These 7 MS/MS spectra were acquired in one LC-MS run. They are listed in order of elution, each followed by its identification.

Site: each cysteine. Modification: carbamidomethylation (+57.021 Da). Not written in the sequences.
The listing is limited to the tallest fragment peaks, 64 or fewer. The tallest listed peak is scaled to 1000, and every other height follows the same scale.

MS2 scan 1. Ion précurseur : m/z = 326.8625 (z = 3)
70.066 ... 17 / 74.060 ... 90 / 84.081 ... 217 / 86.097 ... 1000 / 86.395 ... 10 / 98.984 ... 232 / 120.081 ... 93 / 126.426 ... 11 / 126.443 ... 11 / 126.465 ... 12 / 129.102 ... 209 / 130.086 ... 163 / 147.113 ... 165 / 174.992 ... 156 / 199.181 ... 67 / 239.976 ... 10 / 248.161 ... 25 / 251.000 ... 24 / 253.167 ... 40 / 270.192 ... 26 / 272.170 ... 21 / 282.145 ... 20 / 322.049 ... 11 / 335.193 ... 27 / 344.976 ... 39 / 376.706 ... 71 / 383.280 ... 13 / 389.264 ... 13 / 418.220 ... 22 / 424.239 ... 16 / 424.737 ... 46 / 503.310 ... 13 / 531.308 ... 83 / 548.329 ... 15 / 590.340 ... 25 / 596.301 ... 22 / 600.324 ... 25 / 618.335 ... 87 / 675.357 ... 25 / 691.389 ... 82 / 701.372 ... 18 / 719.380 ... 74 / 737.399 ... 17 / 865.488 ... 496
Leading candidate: LLRFNSTK
Match confidence: 0.99
Chemical formula: C44H75N13O12; From protein: Histidine kinase/HSP90-like ATPase domain-containing protein (SMACR_04445, A0A8S8ZWW4); Location: 441-448; Order not fixed by the main ion series: F4-N5
Peak assignments:
ion	m/z
y1	147.113
y1++	74.060
y2	248.161
y3	335.193
y5	596.301
y6++	376.706
y7	865.488
b3	383.280
y1-H2O	129.102
y1-NH3	130.086
y7-H2O++	424.239
y7-NH3++	424.737
a2	199.181
int(LR)	270.192
int(RFN)	418.220
int(LRFN)	531.308
K-NH3 immonium	84.081
L/I immonium	86.097
F immonium	120.081

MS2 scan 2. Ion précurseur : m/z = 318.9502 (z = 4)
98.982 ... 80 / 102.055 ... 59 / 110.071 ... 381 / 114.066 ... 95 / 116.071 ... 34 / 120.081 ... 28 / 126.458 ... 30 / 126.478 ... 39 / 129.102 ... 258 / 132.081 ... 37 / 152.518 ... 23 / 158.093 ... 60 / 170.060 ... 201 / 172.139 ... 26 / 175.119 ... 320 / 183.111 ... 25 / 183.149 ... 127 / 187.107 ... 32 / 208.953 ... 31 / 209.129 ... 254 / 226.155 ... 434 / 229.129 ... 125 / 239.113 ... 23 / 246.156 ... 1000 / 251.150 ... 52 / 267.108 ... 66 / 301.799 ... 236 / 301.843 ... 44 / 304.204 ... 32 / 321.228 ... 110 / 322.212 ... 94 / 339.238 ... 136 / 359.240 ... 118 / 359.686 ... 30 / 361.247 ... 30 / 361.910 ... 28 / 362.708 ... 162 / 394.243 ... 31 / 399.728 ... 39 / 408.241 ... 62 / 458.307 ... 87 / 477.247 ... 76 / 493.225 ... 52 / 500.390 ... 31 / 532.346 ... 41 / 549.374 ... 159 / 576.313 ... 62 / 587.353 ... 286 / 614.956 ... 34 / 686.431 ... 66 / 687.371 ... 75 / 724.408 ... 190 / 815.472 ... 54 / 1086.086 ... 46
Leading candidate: KPLPIHEVIAR
Match confidence: 0.99
Chemical formula: C59H101N17O14; From protein: methylcrotonoyl-CoA carboxylase (SMACR_05026, A0A8S9A7U3); Location: 389-399; Order not fixed by the main ion series: K1-P2, P4-I5
Peak assignments:
ion	m/z
y1	175.119
y2	246.156
y3	359.240
y4	458.307
y5	587.353
y6	724.408
y6++	362.708
b2	226.155
b3	339.238
b5	549.374
b6	686.431
b7	815.472
b7++	408.241
y1-NH3	158.093
y2-NH3	229.129
b2-NH3	209.129
b3-H2O	321.228
b3-NH3	322.212
b5-NH3	532.346
b7-NH3++	399.728
int(HE-CO)	239.113
int(IH)	251.150
int(HE)	267.108
int(PIHE)	477.247
int(PIHEV)	576.313
E immonium	102.055
H immonium	110.071

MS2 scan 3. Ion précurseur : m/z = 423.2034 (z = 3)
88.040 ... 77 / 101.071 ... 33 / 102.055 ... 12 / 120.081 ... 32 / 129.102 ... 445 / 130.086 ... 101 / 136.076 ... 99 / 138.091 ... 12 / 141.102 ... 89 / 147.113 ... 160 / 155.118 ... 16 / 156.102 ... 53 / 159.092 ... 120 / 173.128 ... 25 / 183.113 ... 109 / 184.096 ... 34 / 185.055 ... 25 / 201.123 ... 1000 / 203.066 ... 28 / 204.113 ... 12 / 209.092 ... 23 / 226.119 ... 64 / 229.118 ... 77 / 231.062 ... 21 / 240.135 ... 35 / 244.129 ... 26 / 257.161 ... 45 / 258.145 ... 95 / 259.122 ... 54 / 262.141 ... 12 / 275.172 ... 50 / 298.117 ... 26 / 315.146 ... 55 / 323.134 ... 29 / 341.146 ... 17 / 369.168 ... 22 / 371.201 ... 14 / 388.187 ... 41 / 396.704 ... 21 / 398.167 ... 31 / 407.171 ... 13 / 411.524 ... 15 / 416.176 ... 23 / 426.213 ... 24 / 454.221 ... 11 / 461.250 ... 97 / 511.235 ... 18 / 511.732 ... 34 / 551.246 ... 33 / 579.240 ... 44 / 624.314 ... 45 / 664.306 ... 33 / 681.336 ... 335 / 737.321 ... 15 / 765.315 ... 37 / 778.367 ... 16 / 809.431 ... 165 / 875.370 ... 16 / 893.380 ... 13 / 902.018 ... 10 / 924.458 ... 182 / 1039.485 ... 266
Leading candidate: DLDDKGYWQK
Match confidence: 0.99
Chemical formula: C57H82N14O19; From protein: Uncharacterized protein (SMACR_04869, A0A8S9A0G9); Location: 52-61; Order not fixed by the main ion series: D1-L2
Peak assignments:
ion	m/z
y1	147.113
y2	275.172
y2++	138.091
y3	461.250
y4	624.314
y5	681.336
y6	809.431
y7	924.458
y8	1039.485
b2	229.118
y1-H2O	129.102
y1-NH3	130.086
y2-H2O	257.161
y2-NH3	258.145
y5-NH3	664.306
y6-NH3++	396.704
y7-NH3++	454.221
y8-NH3++	511.732
a1	88.040
a2	201.123
int(DD-CO)	203.066
int(DD)	231.062
int(DK)	244.129
int(WQ)	315.146
int(GYW)	407.171
int(DDKG)	416.176
Q immonium	101.071
Y immonium	136.076
W immonium	159.092

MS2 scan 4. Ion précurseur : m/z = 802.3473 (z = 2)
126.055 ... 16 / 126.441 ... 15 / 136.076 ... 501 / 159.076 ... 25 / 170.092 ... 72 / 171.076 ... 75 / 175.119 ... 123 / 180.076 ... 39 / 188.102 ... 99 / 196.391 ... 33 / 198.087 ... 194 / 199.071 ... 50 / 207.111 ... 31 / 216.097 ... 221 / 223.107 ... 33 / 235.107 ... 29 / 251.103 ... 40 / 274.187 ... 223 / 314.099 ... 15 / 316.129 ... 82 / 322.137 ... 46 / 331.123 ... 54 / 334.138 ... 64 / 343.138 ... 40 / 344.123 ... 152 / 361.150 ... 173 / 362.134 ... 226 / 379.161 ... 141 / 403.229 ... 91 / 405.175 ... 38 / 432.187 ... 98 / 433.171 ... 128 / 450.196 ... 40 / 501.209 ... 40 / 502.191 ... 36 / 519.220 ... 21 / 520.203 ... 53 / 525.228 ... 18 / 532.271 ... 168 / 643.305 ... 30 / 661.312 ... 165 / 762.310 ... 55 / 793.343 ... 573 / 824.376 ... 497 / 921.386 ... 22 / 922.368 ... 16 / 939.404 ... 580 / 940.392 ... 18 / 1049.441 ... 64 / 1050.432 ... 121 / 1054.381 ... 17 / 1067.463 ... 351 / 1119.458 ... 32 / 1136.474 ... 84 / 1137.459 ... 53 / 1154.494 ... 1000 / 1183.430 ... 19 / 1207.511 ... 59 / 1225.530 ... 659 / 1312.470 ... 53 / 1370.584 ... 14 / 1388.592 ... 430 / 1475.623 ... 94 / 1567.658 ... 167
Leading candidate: QSYASQDYEEEVR
Match confidence: 0.99
Chemical formula: C67H98N18O28; From protein: Actin cytoskeleton-regulatory complex protein SLA1 (SMACR_00471, A0A8S9A407); Location: 209-221; Order not fixed by the main ion series: none
Peak assignments:
ion	m/z
y1	175.119
y2	274.187
y3	403.229
y4	532.271
y5	661.312
y6	824.376
y7	939.404
y8	1067.463
y9	1154.494
y10	1225.530
y11	1388.592
y12	1475.623
b2	216.097
b3	379.161
b4	450.196
y5-H2O	643.305
y7-H2O	921.386
y7-NH3	922.368
y8-H2O	1049.441
y8-NH3	1050.432
y8-H2O++	525.228
y9-H2O	1136.474
y9-NH3	1137.459
y10-H2O	1207.511
y11-H2O	1370.584
b2-H2O	198.087
b2-NH3	199.071
b3-H2O	361.150
b3-NH3	362.134
b4-H2O	432.187
b4-NH3	433.171
b5-H2O	519.220
b5-NH3	520.203
b7-H2O	762.310
a2	188.102
precursor-H2O++	793.343
int(AS)	159.076
int(YA-CO)	207.111
int(SY-CO)	223.107
int(YA)	235.107
int(SY)	251.103
int(SYA)	322.137
int(SQD)	331.123
Y immonium	136.076

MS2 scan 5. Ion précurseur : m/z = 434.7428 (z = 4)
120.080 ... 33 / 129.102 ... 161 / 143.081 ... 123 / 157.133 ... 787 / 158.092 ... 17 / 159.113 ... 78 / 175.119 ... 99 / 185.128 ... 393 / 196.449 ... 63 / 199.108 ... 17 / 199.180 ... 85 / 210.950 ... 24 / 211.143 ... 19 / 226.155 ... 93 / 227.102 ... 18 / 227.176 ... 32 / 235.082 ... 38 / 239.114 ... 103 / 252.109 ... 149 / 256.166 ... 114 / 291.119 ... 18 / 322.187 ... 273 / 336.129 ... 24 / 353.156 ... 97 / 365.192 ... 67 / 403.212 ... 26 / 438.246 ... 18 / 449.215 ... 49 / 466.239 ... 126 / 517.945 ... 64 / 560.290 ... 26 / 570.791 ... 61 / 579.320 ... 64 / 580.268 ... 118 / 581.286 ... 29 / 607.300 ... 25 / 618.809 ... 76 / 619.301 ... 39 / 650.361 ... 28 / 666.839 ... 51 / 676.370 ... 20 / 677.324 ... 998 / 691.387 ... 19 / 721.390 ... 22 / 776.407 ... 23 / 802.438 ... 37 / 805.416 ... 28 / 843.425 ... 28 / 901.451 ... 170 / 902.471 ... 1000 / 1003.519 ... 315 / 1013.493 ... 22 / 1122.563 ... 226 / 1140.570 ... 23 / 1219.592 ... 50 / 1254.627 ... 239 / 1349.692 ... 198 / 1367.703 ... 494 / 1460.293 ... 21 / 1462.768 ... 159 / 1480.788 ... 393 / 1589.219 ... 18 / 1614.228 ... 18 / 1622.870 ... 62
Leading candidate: LAALLNHTPKPEEFR
Match confidence: 0.99
Chemical formula: C79H126N22O22; From protein: Protein kinase domain-containing protein (SMACR_06699, A0A8S8ZV23); Location: 364-378; Order not fixed by the main ion series: none
Peak assignments:
ion	m/z
y1	175.119
y2	322.187
y4	580.268
y5	677.324
y6	805.416
y6++	403.212
y7	902.471
y8	1003.519
y9	1140.570
y9++	570.791
y10	1254.627
y11	1367.703
y12	1480.788
y13++	776.407
y13+++	517.945
y14	1622.870
b2	185.128
b3	256.166
y1-NH3	158.092
y9-H2O	1122.563
y10-H2O++	618.809
y10-NH3++	619.301
y11-H2O	1349.692
y12-H2O	1462.768
a2	157.133
precursor+++	579.320
int(AA)	143.081
int(TP)	199.108
int(LL-CO)	199.180
int(PK)	226.155
int(PE)	227.102
int(LL)	227.176
int(HT)	239.114
int(NH)	252.109
int(NHT)	353.156
int(LNH)	365.192
int(LNHT)	466.239
F immonium	120.080

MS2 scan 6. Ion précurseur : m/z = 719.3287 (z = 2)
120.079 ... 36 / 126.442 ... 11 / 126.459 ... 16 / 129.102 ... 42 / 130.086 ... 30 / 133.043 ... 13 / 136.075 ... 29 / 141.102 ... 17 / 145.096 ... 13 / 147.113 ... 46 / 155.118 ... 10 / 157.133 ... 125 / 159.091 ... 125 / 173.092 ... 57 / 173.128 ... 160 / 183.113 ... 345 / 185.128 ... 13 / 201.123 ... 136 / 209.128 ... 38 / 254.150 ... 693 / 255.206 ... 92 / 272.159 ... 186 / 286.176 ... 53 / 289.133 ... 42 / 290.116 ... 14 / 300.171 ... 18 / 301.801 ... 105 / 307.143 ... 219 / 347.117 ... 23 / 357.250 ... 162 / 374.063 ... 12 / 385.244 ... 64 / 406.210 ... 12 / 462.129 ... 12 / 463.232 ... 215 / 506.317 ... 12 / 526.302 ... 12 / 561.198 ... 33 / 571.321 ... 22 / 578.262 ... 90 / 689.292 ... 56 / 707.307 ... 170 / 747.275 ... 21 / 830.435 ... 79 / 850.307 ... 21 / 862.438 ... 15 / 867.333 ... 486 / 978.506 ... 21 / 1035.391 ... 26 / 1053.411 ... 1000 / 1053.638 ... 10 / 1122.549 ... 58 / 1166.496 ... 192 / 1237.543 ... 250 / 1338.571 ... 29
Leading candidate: VTAIWCEDGVCK
Match confidence: 0.99
Chemical formula: C61H96N16O20S2; Order not fixed by the main ion series: none
Peak assignments:
ion	m/z
y1	147.113
y2	307.143
y3	406.210
y4	463.232
y5	578.262
y6	707.307
y7	867.333
y8	1053.411
y9	1166.496
y10	1237.543
y11	1338.571
b2	201.123
b3	272.159
b4	385.244
b5	571.321
y1-H2O	129.102
y1-NH3	130.086
y2-H2O	289.133
y2-NH3	290.116
y6-H2O	689.292
y7-NH3	850.307
y8-H2O	1035.391
b2-H2O	183.113
b3-H2O	254.150
a2	173.128
a4	357.250
int(TA-CO)	145.096
int(AI-CO)	157.133
int(TA)	173.092
int(AI)	185.128
int(TAI)	286.176
int(IW)	300.171
int(WC)	347.117
int(CEDG)	462.129
C(cam) immonium	133.043
W immonium	159.091

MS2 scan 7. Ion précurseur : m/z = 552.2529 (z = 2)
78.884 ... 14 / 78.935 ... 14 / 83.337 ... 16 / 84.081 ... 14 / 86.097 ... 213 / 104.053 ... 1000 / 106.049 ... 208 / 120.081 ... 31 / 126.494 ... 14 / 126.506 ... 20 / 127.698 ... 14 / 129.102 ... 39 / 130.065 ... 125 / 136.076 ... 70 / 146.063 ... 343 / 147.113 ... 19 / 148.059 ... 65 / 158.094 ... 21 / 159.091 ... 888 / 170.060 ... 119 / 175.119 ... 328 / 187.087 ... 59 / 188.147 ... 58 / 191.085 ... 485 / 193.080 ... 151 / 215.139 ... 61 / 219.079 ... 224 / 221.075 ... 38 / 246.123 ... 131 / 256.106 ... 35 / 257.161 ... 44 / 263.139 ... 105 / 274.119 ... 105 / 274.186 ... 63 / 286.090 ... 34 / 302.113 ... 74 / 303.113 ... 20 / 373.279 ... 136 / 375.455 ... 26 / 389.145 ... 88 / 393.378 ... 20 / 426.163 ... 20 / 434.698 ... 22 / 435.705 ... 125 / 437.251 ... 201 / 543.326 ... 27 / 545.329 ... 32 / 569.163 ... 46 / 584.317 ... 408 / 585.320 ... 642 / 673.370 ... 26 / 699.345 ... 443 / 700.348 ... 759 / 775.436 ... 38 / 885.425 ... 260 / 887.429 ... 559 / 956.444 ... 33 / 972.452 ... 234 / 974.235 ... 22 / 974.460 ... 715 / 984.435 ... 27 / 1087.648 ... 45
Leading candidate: MSWDFYVR
Match confidence: 0.99
Chemical formula: C52H70N12O13S; From protein: Glucose-methanol-choline oxidoreductase N-terminal domain-containing protein (SMACR_05626, A0A8S8ZNN4); Location: 80-87; Order not fixed by the main ion series: none
Peak assignments:
ion	m/z
y1	175.119
y2	274.186
y3	437.251
y4	584.317
y5	699.345
y6	885.425
y7	972.452
b2	219.079
y1-NH3	158.094
y2-NH3	257.161
y6-NH3++	434.698
a2	191.085
int(SW-CO)	246.123
int(SW-H2O)	256.106
int(YV)	263.139
int(SW)	274.119
int(WD)	302.113
int(SWD)	389.145
int(DFY)	426.163
M immonium	104.053
F immonium	120.081
Y immonium	136.076
W immonium	159.091

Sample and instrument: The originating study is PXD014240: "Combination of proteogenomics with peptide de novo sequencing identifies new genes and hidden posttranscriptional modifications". The sample was sourced from Sordaria macrospora. Proteins were digested with trypsin.